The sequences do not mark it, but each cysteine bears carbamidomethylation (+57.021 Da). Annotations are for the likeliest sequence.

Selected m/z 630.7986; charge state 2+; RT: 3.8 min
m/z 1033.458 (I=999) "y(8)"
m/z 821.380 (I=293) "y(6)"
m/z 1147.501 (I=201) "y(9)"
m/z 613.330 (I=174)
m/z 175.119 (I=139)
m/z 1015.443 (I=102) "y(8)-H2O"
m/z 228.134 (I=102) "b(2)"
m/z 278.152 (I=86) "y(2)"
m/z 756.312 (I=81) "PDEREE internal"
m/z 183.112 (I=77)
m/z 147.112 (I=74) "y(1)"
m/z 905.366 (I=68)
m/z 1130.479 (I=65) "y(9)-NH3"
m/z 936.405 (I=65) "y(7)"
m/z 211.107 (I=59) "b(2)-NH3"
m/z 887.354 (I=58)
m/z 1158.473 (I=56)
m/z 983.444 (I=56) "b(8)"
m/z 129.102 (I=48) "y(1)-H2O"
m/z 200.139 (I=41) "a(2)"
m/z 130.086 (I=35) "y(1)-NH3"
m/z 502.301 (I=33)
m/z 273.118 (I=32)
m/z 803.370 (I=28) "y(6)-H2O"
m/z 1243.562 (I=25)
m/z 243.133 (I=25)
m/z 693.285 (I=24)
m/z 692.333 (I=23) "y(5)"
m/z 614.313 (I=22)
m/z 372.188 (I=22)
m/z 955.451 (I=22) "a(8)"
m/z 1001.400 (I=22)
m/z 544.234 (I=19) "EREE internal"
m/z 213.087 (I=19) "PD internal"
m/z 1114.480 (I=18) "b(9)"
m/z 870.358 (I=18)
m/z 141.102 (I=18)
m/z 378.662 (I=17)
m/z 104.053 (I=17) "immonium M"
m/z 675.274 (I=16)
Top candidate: INPDEREEMK, probability 99%
Modifications: none; Precursor mass error: +0.8 ppm; Matched intensity: 74%; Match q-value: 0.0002; Precursor neutral mass: 1259.583 Da; Order taken from the database: R6-E8

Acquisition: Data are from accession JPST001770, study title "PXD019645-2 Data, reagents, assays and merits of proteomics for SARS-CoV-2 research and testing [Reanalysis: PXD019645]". Cell line proteomes, deep-scale with peptide fractionation; LC-MS/MS on an Orbitrap Fusion Lumos; reanalysed with MaxQuant. For digestion, trypsin was used. MS/MS acquired on Orbitrap Fusion Lumos.